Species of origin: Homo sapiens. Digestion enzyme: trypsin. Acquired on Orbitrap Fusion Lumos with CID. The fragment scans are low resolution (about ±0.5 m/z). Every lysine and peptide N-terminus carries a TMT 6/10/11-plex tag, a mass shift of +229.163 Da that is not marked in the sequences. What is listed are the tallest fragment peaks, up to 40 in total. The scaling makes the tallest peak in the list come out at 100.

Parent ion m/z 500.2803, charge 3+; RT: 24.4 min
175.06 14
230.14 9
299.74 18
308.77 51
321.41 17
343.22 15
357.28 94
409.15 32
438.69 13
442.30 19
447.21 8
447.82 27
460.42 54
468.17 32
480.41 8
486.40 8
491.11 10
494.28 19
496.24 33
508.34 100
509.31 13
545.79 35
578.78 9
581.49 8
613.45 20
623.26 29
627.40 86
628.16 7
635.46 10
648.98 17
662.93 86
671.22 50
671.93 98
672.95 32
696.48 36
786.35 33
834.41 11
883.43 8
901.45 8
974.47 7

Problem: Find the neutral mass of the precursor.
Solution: (m/z − 1.00728) × 3 = 1497.819 Da.

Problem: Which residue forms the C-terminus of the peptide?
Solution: Arginine (R).

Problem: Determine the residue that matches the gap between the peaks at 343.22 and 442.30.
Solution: Gap 99.08: valine (V), residue mass 99.07.

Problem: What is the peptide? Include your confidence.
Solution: IVRDYDVYAR
Match probability: 99%

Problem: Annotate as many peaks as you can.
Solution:
m/z 175.06: y1 +R
m/z 409.15: y3 +YA
m/z 508.34: y4 +V
m/z 623.26: y5 +D
m/z 786.35: y6 +Y
m/z 901.45: y7 +D
m/z 578.78: y9²⁺ +VR
m/z 343.22: b1 +I
m/z 442.30: b2 +V
m/z 299.74: b3²⁺ +R
m/z 357.28: b4²⁺ +D
m/z 438.69: b5²⁺ +Y
m/z 496.24: b6²⁺ +D
m/z 545.79: b7²⁺ +V
m/z 627.40: b8²⁺ +Y
m/z 662.93: b9²⁺ +A
m/z 974.47: b6-NH3
m/z 494.28: p-H2O³⁺
m/z 509.31: y4 isotope

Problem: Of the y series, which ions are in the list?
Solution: y1, y3, y4, y5, y6, y7 and y9.

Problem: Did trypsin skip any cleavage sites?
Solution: Yes, 1; the enzyme did not cut after R3.

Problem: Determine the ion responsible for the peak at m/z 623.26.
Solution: The m/z 623.26 peak is y5, meaning the last 5 residues (DVYAR), charge 1+.